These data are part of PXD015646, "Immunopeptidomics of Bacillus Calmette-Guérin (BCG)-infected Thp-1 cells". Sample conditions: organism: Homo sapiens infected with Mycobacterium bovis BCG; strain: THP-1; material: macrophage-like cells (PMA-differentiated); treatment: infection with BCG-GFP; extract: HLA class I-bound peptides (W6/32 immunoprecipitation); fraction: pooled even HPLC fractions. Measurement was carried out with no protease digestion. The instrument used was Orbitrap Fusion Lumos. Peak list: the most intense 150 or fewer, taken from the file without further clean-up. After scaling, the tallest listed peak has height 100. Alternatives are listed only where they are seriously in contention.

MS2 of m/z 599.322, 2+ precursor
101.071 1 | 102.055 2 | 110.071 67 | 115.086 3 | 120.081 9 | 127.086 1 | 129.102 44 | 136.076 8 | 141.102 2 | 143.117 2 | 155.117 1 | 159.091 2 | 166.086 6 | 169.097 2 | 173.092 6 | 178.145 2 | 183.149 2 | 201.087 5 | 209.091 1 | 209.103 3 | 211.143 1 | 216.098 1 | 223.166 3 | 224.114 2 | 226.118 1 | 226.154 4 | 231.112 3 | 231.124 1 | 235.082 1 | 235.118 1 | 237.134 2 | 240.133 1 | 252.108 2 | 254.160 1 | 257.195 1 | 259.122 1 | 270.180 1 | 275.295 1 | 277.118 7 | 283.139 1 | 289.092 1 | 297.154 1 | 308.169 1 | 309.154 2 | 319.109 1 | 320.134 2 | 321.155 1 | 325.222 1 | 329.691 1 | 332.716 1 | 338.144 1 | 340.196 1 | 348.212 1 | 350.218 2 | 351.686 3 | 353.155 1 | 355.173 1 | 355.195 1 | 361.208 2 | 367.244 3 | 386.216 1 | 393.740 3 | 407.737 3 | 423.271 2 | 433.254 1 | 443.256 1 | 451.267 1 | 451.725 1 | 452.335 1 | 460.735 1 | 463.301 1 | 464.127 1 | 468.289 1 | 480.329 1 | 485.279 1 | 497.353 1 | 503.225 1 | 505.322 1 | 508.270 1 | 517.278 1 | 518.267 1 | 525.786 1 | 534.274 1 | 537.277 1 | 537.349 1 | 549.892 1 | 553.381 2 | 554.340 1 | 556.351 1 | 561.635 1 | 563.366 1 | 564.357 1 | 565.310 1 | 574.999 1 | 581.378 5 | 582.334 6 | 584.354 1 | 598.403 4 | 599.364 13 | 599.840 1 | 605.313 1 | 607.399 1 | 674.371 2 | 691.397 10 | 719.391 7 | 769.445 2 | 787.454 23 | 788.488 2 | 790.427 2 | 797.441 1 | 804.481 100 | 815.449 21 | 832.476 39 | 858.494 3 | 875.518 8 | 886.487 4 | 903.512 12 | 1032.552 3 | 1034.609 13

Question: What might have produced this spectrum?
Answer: {"LPRLTNHAEF": "high"}

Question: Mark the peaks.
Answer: 102.055 (immonium E); 110.071 (immonium H); 120.081 (immonium F); 166.086 (y_1); 183.149 (a_2); 211.143 (b_2); 277.118 (y_2-H2O); 320.134 (int(HAE-H2O)); 338.144 (int(HAE)); 348.212 (b_6++); 350.218 (b_3-NH3); 353.155 (int(TNH)); 367.244 (b_3); 407.737 (b_7-H2O++); 443.256 (b_8-H2O++); 452.335 (a_4); 463.301 (b_4-NH3); 468.289 (int(PRLT)); 480.329 (b_4); 485.279 (int(RLTN)); 503.225 (y_4); 508.270 (b_9-NH3++); 553.381 (a_5); 563.366 (b_5-H2O); 581.378 (b_5); 582.334 (int(PRLTN)); 719.391 (int(PRLTNH)); 804.481 (a_7); 815.449 (b_7-NH3); 832.476 (b_7); 875.518 (a_8); 886.487 (b_8-NH3); 903.512 (b_8); 1032.552 (b_9)

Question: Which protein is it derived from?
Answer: WD repeat-containing protein 47 (WDR47, O94967, Homo sapiens), residues 143 to 152.

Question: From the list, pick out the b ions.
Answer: b2, b3, b4, b5, b6, b7, b8 and b9.